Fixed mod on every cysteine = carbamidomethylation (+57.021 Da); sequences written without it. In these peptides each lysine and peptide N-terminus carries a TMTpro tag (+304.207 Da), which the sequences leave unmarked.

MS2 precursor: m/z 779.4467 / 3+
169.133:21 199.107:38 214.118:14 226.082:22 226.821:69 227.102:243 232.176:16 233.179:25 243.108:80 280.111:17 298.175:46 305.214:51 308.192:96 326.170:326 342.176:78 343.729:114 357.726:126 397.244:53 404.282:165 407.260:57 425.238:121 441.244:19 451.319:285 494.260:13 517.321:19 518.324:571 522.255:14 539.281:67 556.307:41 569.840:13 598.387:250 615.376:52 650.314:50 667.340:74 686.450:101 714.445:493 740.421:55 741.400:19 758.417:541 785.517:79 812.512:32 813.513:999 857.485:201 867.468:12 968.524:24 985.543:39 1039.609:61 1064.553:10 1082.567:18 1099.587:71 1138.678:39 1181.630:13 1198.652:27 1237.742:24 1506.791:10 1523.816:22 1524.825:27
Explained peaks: 199.107 [internal PE-CO], 214.118 [internal VN], 227.102 [internal PE], 243.108 [internal NQ], 305.214 [tag ion], 326.170 [internal VPE], 342.176 [internal VNQ], 404.282 [b1], 425.238 [internal VVPE], 441.244 [internal VVNQ], 451.319 [y1], 518.324 [b2], 539.281 [internal PEVVN], 598.387 [y2], 615.376 [b3], 667.340 [internal PEVVNQ], 686.450 [a4], 714.445 [b4], 758.417 [y3], 785.517 [a5], 813.513 [b5], 857.485 [y4], 968.524 [y5-NH3], 985.543 [y5], 1039.609 [b7], 1082.567 [y6-NH3], 1099.587 [y6], 1138.678 [b8], 1181.630 [y7-NH3], 1198.652 [y7], 1237.742 [b9], 1506.791 [y10-NH3], 1523.816 [y10], 1524.825 [y10+i]
Top candidate: VNPVVPEVVNQVCFK
How sure: 0.99
Calculated monoisotopic mass: 2335.3219 Da; Bonds covered: 13 of 14; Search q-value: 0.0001; Precursor neutral mass: 2335.318 Da

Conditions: Protease for the digest: trypsin. Instrument | Orbitrap Fusion Lumos.